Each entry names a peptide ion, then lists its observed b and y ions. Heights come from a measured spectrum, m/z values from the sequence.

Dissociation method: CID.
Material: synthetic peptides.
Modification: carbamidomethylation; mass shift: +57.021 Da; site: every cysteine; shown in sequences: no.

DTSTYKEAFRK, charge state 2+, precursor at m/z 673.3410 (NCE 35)
217.0819 = 3 b2+
303.2139 = 2 y2+
304.1139 = 1 b3+
389.7321 = 2 y6++
405.1616 = 1 b4+
413.1849 = 1 b7++
448.7034 = 1 b8++
450.2823 = 4 y3+
471.2638 = 5 y7++
521.3195 = 29 y4+
521.7877 = 29 y8++
522.2377 = 17 b9++
565.3036 = 26 y9++
568.2249 = 3 b5+
600.2882 = 44 b10++
615.8275 = 100 y10++
650.3621 = 42 y5+
696.3199 = 1 b6+
778.4570 = 32 y6+
825.3625 = 9 b7+
896.3996 = 4 b8+
941.5203 = 20 y7+
1042.5680 = 6 y8+
1043.4680 = 5 b9+
1129.6000 = 4 y9+
1199.5691 = 2 b10+
1230.6477 = 1 y10+

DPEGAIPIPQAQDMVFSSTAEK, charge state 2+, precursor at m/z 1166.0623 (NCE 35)
342.1296 = 1 b3+
347.1925 = 1 y3+
399.1510 = 1 b4+
448.2402 = 1 y4+
470.1881 = 14 b5+
535.2722 = 1 y5+
583.2722 = 41 b6+
622.3043 = 2 y6+
657.3057 = 1 y12++
680.3250 = 3 b7+
769.8614 = 13 y14++
793.4091 = 17 b8+
826.4034 = 1 y15++
868.4411 = 1 y8+
890.4618 = 1 b9+
931.4719 = 11 y17++
966.9904 = 1 y18++
995.5012 = 3 y19++
999.4816 = 2 y9+
1018.5204 = 2 b10+
1089.5575 = 2 b11+
1114.5085 = 2 y10+
1217.6161 = 1 b12+
1242.5671 = 2 y11+
1313.6042 = 4 y12+
1332.6431 = 1 b13+
1441.6627 = 1 y13+
1463.6835 = 1 b14+
1538.7156 = 62 y14+
1562.7520 = 4 b15+
1651.7996 = 1 y15+
1709.8203 = 2 b16+
1748.8524 = 100 y16+
1796.8524 = 1 b17+
1861.9364 = 3 y17+
1883.8844 = 1 b18+
1932.9735 = 1 y18+
1984.9321 = 1 b19+
1989.9950 = 1 y19+

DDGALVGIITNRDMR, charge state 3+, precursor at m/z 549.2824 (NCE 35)
175.1190 = 4 y1+
211.0968 = 1 y3++
231.0612 = 8 b2+
288.0826 = 11 b3+
289.1474 = 1 y4++
306.1594 = 6 y2+
346.1689 = 2 y5++
359.1198 = 13 b4+
396.6927 = 4 y6++
421.1864 = 3 y3+
453.2347 = 4 y7++
472.2038 = 15 b5+
509.7768 = 7 y8++
538.2875 = 26 y9++
571.2722 = 18 b6+
577.2875 = 2 y4+
587.8217 = 90 y10++
613.3304 = 2 b12++
628.2937 = 2 b7+
644.3637 = 100 y11++
670.8439 = 6 b13++
679.8823 = 15 y12++
691.3304 = 3 y5+
708.3930 = 70 y13++
736.3641 = 3 b14++
741.3777 = 4 b8+
765.9065 = 2 y14++
792.3781 = 1 y6+
854.4618 = 1 b9+
905.4622 = 1 y7+
955.5095 = 1 b10+
1018.5462 = 1 y8+
1075.5677 = 1 y9+
1174.6361 = 1 y10+

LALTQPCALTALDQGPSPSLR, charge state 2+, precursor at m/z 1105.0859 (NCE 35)
375.2350 = 1 y3+
399.2602 = 1 b4+
472.2878 = 6 y4+
527.3188 = 7 b5+
535.2855 = 1 y10++
559.3198 = 1 y5+
621.3279 = 1 y12++
624.3715 = 1 b6+
656.3726 = 10 y6+
713.3884 = 23 y14++
713.3940 = 23 y7+
784.4022 = 3 b7+
793.4037 = 1 y15++
841.4526 = 30 y8+
841.9302 = 30 y16++
855.4393 = 5 b8+
905.9595 = 6 y17++
956.4796 = 32 y9+
956.4833 = 32 y18++
968.5234 = 7 b9+
1013.0253 = 8 y19++
1048.5438 = 1 y20++
1069.5636 = 28 y10+
1069.5710 = 28 b10+
1140.6007 = 24 y11+
1140.6082 = 24 b11+
1241.6484 = 30 y12+
1253.6923 = 6 b12+
1354.7325 = 16 y13+
1368.7191 = 8 b13+
1425.7697 = 6 y14+
1496.7777 = 7 b14+
1553.7992 = 4 b15+
1585.8003 = 3 y15+
1650.8519 = 1 b16+
1682.8530 = 100 y16+
1737.8840 = 5 b17+
1810.9116 = 3 y17+
1834.9368 = 1 b18+
1911.9592 = 1 y18+
1921.9688 = 1 b19+

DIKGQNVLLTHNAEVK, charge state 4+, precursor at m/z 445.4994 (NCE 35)
147.1128 = 2 y1+
179.1103 = 1 b3++
188.1155 = 1 y3++
207.6210 = 2 b4++
229.1183 = 6 b2+
233.1258 = 1 y6+++
246.1812 = 6 y2+
271.6503 = 1 b5++
280.6556 = 1 y5++
304.5030 = 3 y8+++
328.6718 = 7 b6++
342.1977 = 7 y9+++
349.1850 = 9 y6++
357.2133 = 4 b3+
375.2205 = 3 y10+++
375.2238 = 3 y3+
378.2060 = 44 b7++
399.7089 = 11 y7++
407.2313 = 5 b11+++
413.2348 = 4 y11+++
434.7480 = 11 b8++
455.9210 = 2 y12+++
456.2509 = 38 y8++
474.9282 = 3 y13+++
491.2900 = 4 b9++
511.9388 = 11 b14+++
512.7929 = 100 y9++
517.6265 = 53 y14+++
542.2933 = 3 b5+
555.3212 = 4 y15+++
560.3038 = 2 y5+
562.3271 = 9 y10++
610.3433 = 5 b11++
619.3486 = 8 y11++
656.3362 = 11 b6+
667.3647 = 2 b12++
697.3628 = 1 y6+
711.8886 = 1 y13++
755.4046 = 6 b7+
767.4046 = 1 b14++
798.4105 = 1 y7+
832.4781 = 1 y15++
868.4887 = 1 b8+

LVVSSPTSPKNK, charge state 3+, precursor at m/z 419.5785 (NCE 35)
131.0815 = 1 y2++
147.1128 = 1 y1+
213.1598 = 100 b2+
243.6554 = 1 y4++
261.1557 = 1 y2+
287.1714 = 1 y5++
312.2282 = 11 b3+
337.6952 = 1 y6++
386.2216 = 7 y7++
389.2507 = 1 y3+
399.2602 = 3 b4+
429.7376 = 17 y8++
473.2536 = 96 y9++
486.2922 = 2 b5+
486.3035 = 2 y4+
498.7899 = 1 b10++
555.8113 = 1 b11++
572.3220 = 35 y11++
573.3355 = 5 y5+
583.3450 = 1 b6+
674.3832 = 1 y6+
684.3926 = 1 b7+
771.4247 = 2 b8+
771.4359 = 2 y7+
858.4680 = 1 y8+
868.4775 = 1 b9+
945.5000 = 1 y9+

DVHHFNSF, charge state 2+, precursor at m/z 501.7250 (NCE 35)
166.0863 = 14 y1+
215.1026 = 6 b2+
245.1139 = 1 b4++
253.1183 = 30 y2+
318.6481 = 2 b5++
326.1479 = 1 y5++
352.1616 = 10 b3+
367.1612 = 11 y3+
375.6695 = 34 b6++
394.6774 = 16 y6++
419.1855 = 100 b7++
444.2116 = 24 y7++
489.2205 = 20 b4+
514.2296 = 3 y4+
636.2889 = 25 b5+
651.2885 = 9 y5+
750.3318 = 55 b6+
788.3475 = 19 y6+
837.3638 = 14 b7+
887.4158 = 1 y7+

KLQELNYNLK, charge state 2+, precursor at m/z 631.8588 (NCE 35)
242.1863 = 19 b2+
260.1969 = 11 y2+
326.1767 = 2 y5++
370.2449 = 11 b3+
374.2398 = 14 y3+
382.7187 = 1 y6++
445.2425 = 3 b7++
447.2400 = 1 y7++
499.2875 = 11 b4+
502.2640 = 31 b8++
511.2693 = 4 y8++
537.3031 = 27 y4+
558.8060 = 14 b9++
567.8113 = 10 y9++
612.3715 = 20 b5+
651.3461 = 38 y5+
726.4145 = 14 b6+
764.4301 = 52 y6+
889.4778 = 17 b7+
893.4727 = 74 y7+
1003.5208 = 44 b8+
1021.5313 = 95 y8+
1116.6047 = 38 b9+
1134.6154 = 100 y9+

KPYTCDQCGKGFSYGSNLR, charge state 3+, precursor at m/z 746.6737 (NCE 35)
226.1550 = 6 b2+
245.1426 = 2 y4++
288.2030 = 1 y2+
355.1850 = 6 y6++
383.1654 = 3 b6++
389.2183 = 8 b3+
398.7010 = 1 y7++
402.2459 = 5 y3+
447.1947 = 4 b7++
472.2352 = 6 y8++
489.2780 = 9 y4+
490.2660 = 7 b4+
500.7460 = 6 y9++
527.2100 = 1 b8++
546.2994 = 33 y5+
564.7935 = 15 y10++
593.3042 = 9 y11++
619.7682 = 30 b10++
648.2790 = 21 b11++
650.2966 = 8 b5+
673.3195 = 28 y12++
709.3628 = 42 y6+
721.8132 = 41 b12++
765.3236 = 45 b6+
765.3292 = 45 b13++
796.3948 = 54 y7+
846.8609 = 19 b14++
875.3716 = 23 b15++
893.3822 = 16 b7+
943.4632 = 32 y8+
975.9091 = 4 b17++
1000.4847 = 100 y9+
1053.4128 = 14 b8+
1110.4343 = 19 b9+
1128.5796 = 6 y10+
1185.6011 = 5 y11+
1238.5293 = 4 b10+
1295.5507 = 1 b11+
1473.6903 = 2 y13+

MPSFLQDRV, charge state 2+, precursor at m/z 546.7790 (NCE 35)
229.1005 = 10 b2+
259.1401 = 1 y4++
274.1874 = 11 y2+
315.6821 = 10 y5++
316.1326 = 10 b3+
389.2143 = 11 y3+
389.2163 = 11 y6++
432.7323 = 5 y7++
463.2010 = 5 b4+
481.2587 = 100 y8++
488.2395 = 23 b8++
517.2729 = 30 y4+
576.2850 = 4 b5+
630.3569 = 35 y5+
704.3436 = 4 b6+
777.4254 = 14 y6+
819.3705 = 7 b7+
864.4574 = 35 y7+
961.5101 = 23 y8+
975.4717 = 1 b8+

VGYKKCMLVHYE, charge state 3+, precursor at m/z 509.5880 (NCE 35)
148.0604 = 1 y1+
157.0972 = 1 b2+
274.1292 = 1 y4++
288.6788 = 1 b5++
311.1237 = 18 y2+
320.1605 = 1 b3+
330.6712 = 1 y5++
368.6942 = 2 b6++
396.1915 = 2 y6++
434.2144 = 4 b7++
448.1827 = 7 y3+
448.2554 = 7 b4+
540.2543 = 5 y8++
540.2906 = 5 b9++
547.2511 = 7 y4+
576.3504 = 2 b5+
604.3018 = 7 y9++
608.8201 = 100 b10++
660.3351 = 8 y5+
685.8334 = 26 y10++
690.3517 = 20 b11++
714.3441 = 74 y11++
736.3810 = 1 b6+
791.3756 = 4 y6+
867.4216 = 1 b7+
951.4063 = 1 y7+
980.5056 = 2 b8+
1079.5012 = 2 y8+
1079.5740 = 2 b9+
1207.5962 = 1 y9+

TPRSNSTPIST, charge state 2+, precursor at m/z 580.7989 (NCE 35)
199.1077 = 1 b2+
207.0975 = 10 y2+
320.1816 = 1 y3+
322.1616 = 1 b6++
355.2088 = 3 b3+
372.6854 = 1 b7++
417.2344 = 61 y4+
421.2118 = 14 b8++
442.2408 = 2 b4+
477.7538 = 44 b9++
518.2820 = 6 y5+
521.2698 = 51 b10++
530.2751 = 1 y10++
556.2838 = 4 b5+
605.3141 = 1 y6+
643.3158 = 8 b6+
719.3570 = 1 y7+
744.3635 = 100 b7+
806.3890 = 1 y8+
841.4163 = 1 b8+
954.5003 = 64 b9+
962.4902 = 1 y9+
1041.5323 = 2 b10+
1059.5430 = 1 y10+

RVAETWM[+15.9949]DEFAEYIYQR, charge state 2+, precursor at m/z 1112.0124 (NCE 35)
327.2139 = 1 b3+
456.2565 = 10 b4+
466.2408 = 3 y3+
503.2266 = 1 b8++
545.2719 = 1 y8++
557.3042 = 2 b5+
579.3250 = 3 y4+
641.2820 = 1 b10++
667.3066 = 1 y10++
676.8006 = 1 b11++
740.8243 = 1 y11++
741.3219 = 2 b12++
742.3882 = 33 y5+
743.3835 = 13 b6+
822.8536 = 1 b13++
871.4308 = 3 y6+
879.3956 = 1 b14++
884.3878 = 3 y13++
890.4189 = 5 b7+
942.4680 = 27 y7+
960.9273 = 1 b15++
984.4276 = 4 y15++
1005.4459 = 62 b8+
1024.9565 = 1 b16++
1033.9618 = 4 y16++
1089.5364 = 33 y8+
1134.4884 = 7 b9+
1218.5790 = 100 y9+
1281.5569 = 3 b10+
1333.6060 = 7 y10+
1352.5940 = 3 b11+
1480.6414 = 2 y11+
1481.6366 = 18 b12+
1644.6998 = 3 b13+
1666.7206 = 2 y12+
1757.7839 = 6 b14+
1767.7683 = 8 y13+
1896.8109 = 1 y14+
1920.8473 = 3 b15+
1967.8480 = 1 y15+

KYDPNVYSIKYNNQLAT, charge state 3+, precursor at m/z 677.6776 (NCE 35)
191.1026 = 1 y2+
204.0999 = 1 b3++
292.1656 = 2 b2+
304.1867 = 3 y3+
359.1819 = 3 b6++
407.1925 = 8 b3+
432.2453 = 4 y4+
440.7136 = 4 b7++
476.2484 = 5 y8++
484.2296 = 8 b8++
504.2453 = 5 b4+
532.7904 = 5 y9++
540.7717 = 5 b9++
546.2882 = 9 y5+
604.8192 = 33 b10++
618.2882 = 57 b5+
657.8381 = 12 y11++
660.3311 = 33 y6+
686.3508 = 4 b11++
707.3723 = 1 y12++
717.3566 = 11 b6+
743.3723 = 35 b12++
764.3937 = 4 y13++
800.3937 = 12 b13++
823.3945 = 12 y7+
864.4230 = 74 b14++
870.4336 = 6 y15++
880.4199 = 10 b7+
920.9650 = 100 b15++
951.4894 = 7 y8+
956.4836 = 57 b16++
967.4520 = 4 b8+
1064.5735 = 2 y9+
1080.5360 = 16 b9+
1151.6055 = 1 y10+
1208.6310 = 2 b10+
1371.6943 = 1 b11+
1599.7802 = 1 b13+